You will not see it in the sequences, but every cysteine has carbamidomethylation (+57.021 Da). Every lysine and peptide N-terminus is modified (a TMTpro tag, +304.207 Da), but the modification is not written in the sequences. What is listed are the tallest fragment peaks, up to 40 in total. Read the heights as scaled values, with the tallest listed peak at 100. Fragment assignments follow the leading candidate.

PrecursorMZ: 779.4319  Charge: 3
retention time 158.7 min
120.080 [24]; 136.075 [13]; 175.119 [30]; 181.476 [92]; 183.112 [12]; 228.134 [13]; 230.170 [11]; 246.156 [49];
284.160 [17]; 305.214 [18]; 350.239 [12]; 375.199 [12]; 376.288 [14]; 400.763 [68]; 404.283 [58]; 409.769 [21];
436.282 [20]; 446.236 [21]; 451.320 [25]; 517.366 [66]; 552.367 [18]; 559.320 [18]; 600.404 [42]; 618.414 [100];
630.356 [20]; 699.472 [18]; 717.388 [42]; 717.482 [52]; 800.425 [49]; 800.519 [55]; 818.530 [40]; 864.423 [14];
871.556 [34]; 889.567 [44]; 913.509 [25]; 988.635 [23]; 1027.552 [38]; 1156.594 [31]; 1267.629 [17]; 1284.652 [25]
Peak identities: 175.119 [y1 +R]; 246.156 [y2 +A]; 375.199 [y3 +E]; 446.236 [y4 +A]; 559.320 [y5 +L]; 630.356 [y6 +A]; 717.388 [y7 +S]; 864.423 [y8 +M[Oxidation]]; 404.283 [b1 +V]; 517.366 [b2 +L]; 618.414 [b3 +T]; 717.482 [b4 +V]; 818.530 [b5 +T]; 889.567 [b6 +A]; 988.635 [b7 +V]; 800.425 [y8-CH4SO]; 913.509 [y9-CH4SO]; 1027.552 [y10-CH4SO]; 1156.594 [y11-CH4SO]; 1284.652 [y12-CH4SO]; 600.404 [b3-H2O]; 699.472 [b4-H2O]; 800.519 [b5-H2O]; 871.556 [b6-H2O]; 376.288 [a1]; 228.134 [int VQ]; 305.214 [intact tag]
What it could be:
* VLTVTAVQENLM[Oxidation]SALAEAR (99%)
Mods: oxidation on M12 | Elemental formula: C94[13C]7H175N25[15N]2O33S | Precursor error: -0.1 ppm | Share of listed intensity explained: 73% | Bond coverage: 15 of 18 | Protein match: Trifunctional purine biosynthetic protein adenosine-3 (Gart, Q64737) | Protein positions: 386-404 | Protein's organism: Mus musculus | Residues the ladder does not order: Q8-L11

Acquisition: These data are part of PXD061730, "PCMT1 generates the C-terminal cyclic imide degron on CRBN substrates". Organisms in this study: Homo sapiens and Mus musculus. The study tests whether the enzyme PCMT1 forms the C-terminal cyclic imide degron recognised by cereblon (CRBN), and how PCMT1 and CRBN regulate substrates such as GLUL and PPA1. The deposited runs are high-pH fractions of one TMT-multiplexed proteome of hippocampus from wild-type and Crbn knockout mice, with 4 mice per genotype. Proteins were digested with trypsin. Mass spectrometer: Orbitrap Eclipse. Fragmentation method: HCD.